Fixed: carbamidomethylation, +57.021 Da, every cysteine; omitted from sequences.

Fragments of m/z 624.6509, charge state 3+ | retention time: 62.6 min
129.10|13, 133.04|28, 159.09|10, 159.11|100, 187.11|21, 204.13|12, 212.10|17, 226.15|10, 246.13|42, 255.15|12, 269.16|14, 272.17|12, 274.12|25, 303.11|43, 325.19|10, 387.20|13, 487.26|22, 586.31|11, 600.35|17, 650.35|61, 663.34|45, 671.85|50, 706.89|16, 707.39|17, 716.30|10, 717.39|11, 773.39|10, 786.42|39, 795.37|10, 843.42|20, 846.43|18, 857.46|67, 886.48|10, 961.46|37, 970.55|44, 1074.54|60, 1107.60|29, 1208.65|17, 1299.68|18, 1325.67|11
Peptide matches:
#1 SVDSQFTHLAWINTPR [99%]
PTMs: none | Formula: C84H126N24O25 | Calculated mass: 1870.9326 Da | Matched intensity: 40% | Measured neutral mass: 1870.931 Da | Specificity: one end was not made by the enzyme
Peaks accounted for:
159.09	immonium W
159.11	a2
187.11	b2
255.15	y2-NH3
272.17	y2
487.26	y4
600.35	y5
786.42	y6
843.42	y14++
857.46	y7
970.55	y8
1107.60	y9
1208.65	y10

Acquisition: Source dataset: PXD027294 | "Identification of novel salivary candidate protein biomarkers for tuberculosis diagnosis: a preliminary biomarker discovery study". Sample from Homo sapiens. Conditions of this sample: material: saliva. Cleaved with trypsin. These are HCD spectra acquired on Q Exactive.